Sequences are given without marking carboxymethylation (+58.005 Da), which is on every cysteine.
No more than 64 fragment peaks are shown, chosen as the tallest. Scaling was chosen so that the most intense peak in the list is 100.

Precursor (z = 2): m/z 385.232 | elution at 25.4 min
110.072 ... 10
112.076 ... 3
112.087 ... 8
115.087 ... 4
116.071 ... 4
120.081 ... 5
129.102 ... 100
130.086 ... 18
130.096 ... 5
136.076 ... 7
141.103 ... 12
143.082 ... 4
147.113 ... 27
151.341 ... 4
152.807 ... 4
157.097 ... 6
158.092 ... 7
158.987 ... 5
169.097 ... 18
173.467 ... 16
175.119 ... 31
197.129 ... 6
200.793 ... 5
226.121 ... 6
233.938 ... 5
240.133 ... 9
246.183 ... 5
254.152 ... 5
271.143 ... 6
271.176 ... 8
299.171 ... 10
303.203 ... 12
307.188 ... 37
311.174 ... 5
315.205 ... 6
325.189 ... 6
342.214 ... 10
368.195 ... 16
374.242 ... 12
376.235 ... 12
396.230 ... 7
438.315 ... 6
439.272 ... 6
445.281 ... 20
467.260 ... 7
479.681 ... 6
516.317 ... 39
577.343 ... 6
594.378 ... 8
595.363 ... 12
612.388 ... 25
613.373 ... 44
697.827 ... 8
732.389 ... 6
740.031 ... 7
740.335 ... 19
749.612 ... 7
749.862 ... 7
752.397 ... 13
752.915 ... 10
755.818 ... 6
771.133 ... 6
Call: (fo)-KPAAAGVK - 0.90
Monoisotopic mass: 768.4494 Da; Share of listed intensity explained: 60%; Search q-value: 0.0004; Species: Homo sapiens; Neutral mass: 768.449 Da; Order not shown by the fragments: none
Peaks accounted for:
int AA-CO: 115.087
a1: 129.102
y1-NH3: 130.086
int PA-CO: 141.103
int AA: 143.082
y1: 147.113
b1: 157.097
int PA: 169.097
int PAA: 240.133
y2: 246.183
b2: 254.152
int AAAG: 271.143
int AAGV: 299.171
y3: 303.203
y7++: 307.188
int PAAA: 311.174
b3: 325.189
int PAAAG: 368.195
y4: 374.242
parent-H2O++: 376.235
b4: 396.230
a5: 439.272
y5: 445.281
b5: 467.260
y6: 516.317
y7: 613.373

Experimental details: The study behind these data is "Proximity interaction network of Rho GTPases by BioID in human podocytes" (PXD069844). The sample was taken from Homo sapiens. The sample: material: immortalized podocytes, streptavidin pulldown; treatment: BioID bait Rac1; genotype: nucleotide-free mutant. Protease used: trypsin. The data come from Orbitrap Fusion.